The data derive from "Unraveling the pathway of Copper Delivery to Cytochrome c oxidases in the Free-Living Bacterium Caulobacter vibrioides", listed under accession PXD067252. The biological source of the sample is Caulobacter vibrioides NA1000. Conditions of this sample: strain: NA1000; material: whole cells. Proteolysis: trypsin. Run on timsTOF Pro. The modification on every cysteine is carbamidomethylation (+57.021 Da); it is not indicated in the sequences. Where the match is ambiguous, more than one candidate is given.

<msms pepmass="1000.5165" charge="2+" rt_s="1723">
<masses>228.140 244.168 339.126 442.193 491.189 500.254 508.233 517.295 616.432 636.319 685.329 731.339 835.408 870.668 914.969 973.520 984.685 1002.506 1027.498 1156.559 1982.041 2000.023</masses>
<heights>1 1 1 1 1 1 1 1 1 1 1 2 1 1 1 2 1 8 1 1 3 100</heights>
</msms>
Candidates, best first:
#1 VQAEADAQTIKDAAAATTPK [60%]
#2 other [40%]
Peak labels:
m/z 2000.023: parent
m/z 973.520: y10
m/z 244.168: y2
m/z 685.329: b7
m/z 517.295: y5
m/z 1027.498: b10